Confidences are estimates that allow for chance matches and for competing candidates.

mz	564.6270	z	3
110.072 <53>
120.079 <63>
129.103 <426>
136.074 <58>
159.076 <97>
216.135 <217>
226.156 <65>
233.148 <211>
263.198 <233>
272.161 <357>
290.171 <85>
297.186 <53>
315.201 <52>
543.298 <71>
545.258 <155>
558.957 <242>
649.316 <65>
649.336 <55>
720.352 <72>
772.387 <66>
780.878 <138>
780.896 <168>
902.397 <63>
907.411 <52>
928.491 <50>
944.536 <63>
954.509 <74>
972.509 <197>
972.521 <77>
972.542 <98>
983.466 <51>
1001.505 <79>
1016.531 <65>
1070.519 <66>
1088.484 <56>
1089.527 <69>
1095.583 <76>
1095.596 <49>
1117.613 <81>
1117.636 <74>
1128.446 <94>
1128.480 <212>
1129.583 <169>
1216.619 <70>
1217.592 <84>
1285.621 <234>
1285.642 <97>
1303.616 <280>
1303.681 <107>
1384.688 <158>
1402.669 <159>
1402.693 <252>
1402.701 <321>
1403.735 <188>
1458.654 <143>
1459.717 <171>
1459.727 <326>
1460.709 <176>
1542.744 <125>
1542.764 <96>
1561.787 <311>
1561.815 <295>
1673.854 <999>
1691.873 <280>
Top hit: SKVDDLRGTPM(+15.99)SVGTL (0.99)
Precursor mass error: +1.9 ppm
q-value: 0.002
Source protein: 26S proteasome regulatory subunit 4 (PSMC1, P62191)
Protein positions: 97-112
Matched peaks:
y3-H2O	272.161
b13	1402.701
b12	1303.616
p-NH3 3+	558.957
b12-H2O	1285.621
b2	216.135
y2	233.148
b9	972.509
b14 M+1	1460.709
b14	1459.717
y11-H2O	1129.583
b15 2+	780.896
b13-H2O	1384.688
b5	545.258
b15-H2O	1542.764
y3	290.171
b9-H2O	954.509
y7	720.352
b11	1216.619
b15-NH3 2+	772.387
y10-H2O	1016.531
b3	315.201

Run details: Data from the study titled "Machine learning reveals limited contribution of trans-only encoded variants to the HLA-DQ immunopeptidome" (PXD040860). This one is from Homo sapiens. The peptides were analyzed without enzymatic digestion. Mass spectrometer used: TripleTOF 5600.